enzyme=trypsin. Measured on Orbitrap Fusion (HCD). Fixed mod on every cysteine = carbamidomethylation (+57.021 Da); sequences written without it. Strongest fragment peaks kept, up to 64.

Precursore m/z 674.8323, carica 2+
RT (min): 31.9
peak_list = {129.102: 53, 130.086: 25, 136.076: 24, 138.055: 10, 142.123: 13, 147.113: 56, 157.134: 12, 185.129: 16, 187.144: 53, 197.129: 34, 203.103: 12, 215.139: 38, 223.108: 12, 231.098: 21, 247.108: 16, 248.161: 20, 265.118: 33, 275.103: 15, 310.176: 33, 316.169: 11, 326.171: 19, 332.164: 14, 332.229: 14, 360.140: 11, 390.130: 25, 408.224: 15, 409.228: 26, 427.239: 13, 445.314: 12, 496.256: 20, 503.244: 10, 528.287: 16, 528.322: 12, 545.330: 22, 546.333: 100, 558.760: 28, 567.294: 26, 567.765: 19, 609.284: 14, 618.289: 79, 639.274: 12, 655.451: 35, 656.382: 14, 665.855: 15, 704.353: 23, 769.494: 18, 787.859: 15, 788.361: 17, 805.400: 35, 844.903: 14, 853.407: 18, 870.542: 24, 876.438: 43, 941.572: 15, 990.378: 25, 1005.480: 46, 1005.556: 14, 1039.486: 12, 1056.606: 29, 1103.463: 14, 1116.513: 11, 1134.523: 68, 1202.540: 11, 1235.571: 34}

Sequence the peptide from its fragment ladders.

Since the precursor at m/z 674.8323 has charge 2+, its neutral mass is 1347.650 Da.

y series | from C-terminus | start H2O + H+ (19.018):
y1 147.113: +128.095 = K
y2 310.176: +163.063 = Y
y3 496.256: +186.080 = W
y4 567.294: +71.038 = A
y5 704.353: +137.059 = H
y6 805.400: +101.047 = T
y7 876.438: +71.038 = A
y8 1005.480: +129.042 = E
y9 1134.523: +129.043 = E
y10 1235.571: +101.048 = T
From the final y ion to the full peptide (MH+): 113.09 = L/I

For the b series, read from the N-terminus and start from a proton (1.007):
b2 215.139: +214.132 = tentatively L/I + T, order unknown
b? 853.407: +638.268 = a gap (residues unknown)
b? 1039.486: +186.079 = W
b? 1202.540: +163.054 = Y
Step from the last b ion to MH+ less water: 128.11 = K

Matched peptide: ITEEATHAWYK. Calculated mass: 1347.646 Da. These steps cannot tell L from I.

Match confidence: 99%
Fragment assignments:
- 129.102: y(1)-18
- 130.086: y(1)-17
- 136.076: Imm-Y
- 147.113: y(1)
- 187.144: a(2)
- 197.129: b(2)-18
- 203.103: int(TE-28)
- 215.139: b(2)
- 231.098: int(TE)
- 310.176: y(2)
- 326.171: b(3)-18
- 360.140: int(TEE)
- 496.256: y(3)
- 503.244: y(8)^2+
- 558.760: y(9)-18^2+
- 567.294: y(4)
- 567.765: y(9)^2+
- 609.284: y(10)-18^2+
- 618.289: y(10)^2+
- 704.353: y(5)
- 805.400: y(6)
- 853.407: b(8)
- 876.438: y(7)
- 1005.480: y(8)
- 1039.486: b(9)
- 1116.513: y(9)-18
- 1134.523: y(9)
- 1202.540: b(10)
- 1235.571: y(10)